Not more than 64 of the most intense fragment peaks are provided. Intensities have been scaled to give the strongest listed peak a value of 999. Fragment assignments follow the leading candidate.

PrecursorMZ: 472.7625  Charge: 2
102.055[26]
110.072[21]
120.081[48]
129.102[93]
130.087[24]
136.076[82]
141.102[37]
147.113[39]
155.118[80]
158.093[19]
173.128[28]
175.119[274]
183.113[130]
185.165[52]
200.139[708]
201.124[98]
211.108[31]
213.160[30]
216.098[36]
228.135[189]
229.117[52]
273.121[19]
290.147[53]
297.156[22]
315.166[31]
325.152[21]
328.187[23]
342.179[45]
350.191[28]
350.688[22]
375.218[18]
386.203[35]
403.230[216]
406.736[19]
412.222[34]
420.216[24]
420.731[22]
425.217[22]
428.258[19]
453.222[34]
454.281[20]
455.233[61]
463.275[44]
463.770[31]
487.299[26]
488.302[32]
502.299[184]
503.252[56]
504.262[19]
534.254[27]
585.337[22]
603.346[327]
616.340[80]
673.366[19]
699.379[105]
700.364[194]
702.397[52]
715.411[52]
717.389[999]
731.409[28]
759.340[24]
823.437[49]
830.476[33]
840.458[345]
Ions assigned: 158.093 y1-NH3+; 173.128 TV-CO internal; 175.119 y1+; 183.113 TV-H2O internal; 185.165 VI-CO internal; 200.139 a2+; 201.124 TV internal; 211.108 b2-NH3+; 213.160 VI internal; 216.098 NT internal; 228.135 b2+; 229.117 ID internal; 273.121 y2-NH3+; 290.147 y2+; 297.156 NTV-H2O internal; 315.166 NTV internal; 325.152 b3-NH3+; 328.187 VID internal; 342.179 b3+; 350.191 y6-H2O++; 350.688 y6-NH3++; 386.203 y3-NH3+; 403.230 y3+; 406.736 y7-H2O++; 425.217 b4-H2O+; 502.299 y4+; 585.337 y5-H2O+; 603.346 y5+; 699.379 y6-H2O+; 700.364 y6-NH3+; 717.389 y6+; 830.476 y7+
Sequence: NLNTVIDR [confident, 99%]
Modified residues: none
Elemental formula: C39H69N13O14
Observed mass: 943.510 Da

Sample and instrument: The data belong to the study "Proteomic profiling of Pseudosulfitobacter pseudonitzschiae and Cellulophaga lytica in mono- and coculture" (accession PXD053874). Organisms in this study: Cellulophaga lytica and Pseudosulfitobacter pseudonitzschiae. Enzyme: trypsin. The fragmentation method was HCD, and the measurements were made on Orbitrap Exploris 480.